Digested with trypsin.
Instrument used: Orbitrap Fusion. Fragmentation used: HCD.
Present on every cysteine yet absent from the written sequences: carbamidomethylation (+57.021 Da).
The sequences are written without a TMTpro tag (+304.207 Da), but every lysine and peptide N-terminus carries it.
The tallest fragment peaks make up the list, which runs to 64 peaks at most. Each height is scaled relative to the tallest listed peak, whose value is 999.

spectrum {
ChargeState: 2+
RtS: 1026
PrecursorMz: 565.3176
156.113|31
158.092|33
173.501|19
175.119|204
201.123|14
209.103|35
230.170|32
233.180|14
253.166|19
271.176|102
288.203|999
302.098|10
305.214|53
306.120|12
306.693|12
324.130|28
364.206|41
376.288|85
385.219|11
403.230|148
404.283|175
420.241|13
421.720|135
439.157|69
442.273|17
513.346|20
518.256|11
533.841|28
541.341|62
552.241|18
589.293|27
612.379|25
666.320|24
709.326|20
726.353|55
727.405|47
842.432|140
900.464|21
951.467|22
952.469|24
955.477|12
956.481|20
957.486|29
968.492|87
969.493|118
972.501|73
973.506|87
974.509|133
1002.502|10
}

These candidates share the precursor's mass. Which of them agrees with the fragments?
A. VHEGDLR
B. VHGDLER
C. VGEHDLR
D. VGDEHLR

Best fit: A
Count the b and y ions that match: 11 for A, 5 for B, 9 for C and 6 for D.

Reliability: probable
Identified fragments: 158.092 -> y1-NH3, 175.119 -> y1, 271.176 -> y2-NH3, 288.203 -> y2, 302.098 -> int EGD, 305.214 -> intact tag, 306.120 -> int HEG-H2O, 324.130 -> int HEG, 364.206 -> b4^2, 376.288 -> a1, 385.219 -> y3-H2O, 403.230 -> y3, 404.283 -> b1, 421.720 -> b5^2, 439.157 -> int HEGD, 513.346 -> a2, 541.341 -> b2, 589.293 -> y5, 709.326 -> y6-NH3, 726.353 -> y6, 727.405 -> b4, 842.432 -> b5